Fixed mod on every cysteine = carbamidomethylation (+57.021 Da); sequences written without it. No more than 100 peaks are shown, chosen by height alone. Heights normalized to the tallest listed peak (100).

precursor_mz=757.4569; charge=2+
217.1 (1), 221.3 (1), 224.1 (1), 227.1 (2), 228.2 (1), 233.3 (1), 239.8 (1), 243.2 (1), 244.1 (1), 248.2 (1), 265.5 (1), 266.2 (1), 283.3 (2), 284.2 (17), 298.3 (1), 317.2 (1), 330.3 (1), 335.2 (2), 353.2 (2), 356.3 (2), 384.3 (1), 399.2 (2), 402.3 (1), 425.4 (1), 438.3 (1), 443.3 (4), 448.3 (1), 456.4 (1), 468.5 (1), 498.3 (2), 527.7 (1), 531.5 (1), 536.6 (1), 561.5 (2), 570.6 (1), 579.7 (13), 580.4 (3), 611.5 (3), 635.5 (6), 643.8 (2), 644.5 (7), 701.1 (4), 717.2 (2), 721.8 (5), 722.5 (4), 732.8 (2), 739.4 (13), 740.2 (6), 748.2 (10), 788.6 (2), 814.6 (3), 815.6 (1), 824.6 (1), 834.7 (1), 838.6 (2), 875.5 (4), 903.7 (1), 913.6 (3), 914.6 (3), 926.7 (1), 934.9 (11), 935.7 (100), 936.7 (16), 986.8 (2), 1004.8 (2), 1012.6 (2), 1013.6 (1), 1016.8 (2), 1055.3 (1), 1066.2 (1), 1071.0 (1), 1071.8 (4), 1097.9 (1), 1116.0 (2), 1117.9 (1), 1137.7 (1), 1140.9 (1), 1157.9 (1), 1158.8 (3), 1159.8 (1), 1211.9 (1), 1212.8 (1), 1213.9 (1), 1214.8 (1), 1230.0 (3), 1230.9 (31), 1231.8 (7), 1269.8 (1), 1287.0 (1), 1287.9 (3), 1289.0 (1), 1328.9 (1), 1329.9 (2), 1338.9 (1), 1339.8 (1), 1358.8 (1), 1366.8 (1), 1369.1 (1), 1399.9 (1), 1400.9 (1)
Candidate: LLESK[Label:13C(6)15N(2)]PVQIVDVR[Label:13C(6)15N(4)] (confidence 99%)
Formula: C55[13C]12H118N12[15N]6O20
Calculated monoisotopic mass: 1512.8994 Da
Mass error: -0.1 ppm
Share of listed intensity explained: 72%
Backbone bonds with an ion: 9 of 12
Protein match: Uncharacterized protein (NWMN_1650, A0A0H3K8U3)
Protein positions: 13-25
Order not fixed by the main ion series: P6-V7, I9-D11
Peak labels:
284.2 → y2
611.5 → y5
739.4 → y6
935.7 → y8
1071.8 → y9
1158.8 → y10
1287.9 → y11
644.5 → y11^2
701.1 → y12^2
356.3 → b3
443.3 → b4
1230.9 → b11
1329.9 → b12
722.5 → y6-NH3
635.5 → y11-H2O^2
579.7 → y10^2 or b5
748.2 → precursor-H2O^2
740.2 → y6+i
936.7 → y8+i
1159.8 → y10+i
1231.8 → b11+i
1289.0 → y11+i

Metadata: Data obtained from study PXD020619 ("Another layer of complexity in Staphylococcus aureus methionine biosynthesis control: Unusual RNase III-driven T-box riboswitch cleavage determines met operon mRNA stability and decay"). Species sampled: Staphylococcus aureus subsp. aureus str. Newman. Experimental condition: strain: Newman; material: cells; medium: chemically defined medium without methionine; treatment: methionine addition after methionine deprivation; dose: 10 mM methionine. The enzyme used for digestion was trypsin. Fragment tolerance: 0.5 m/z.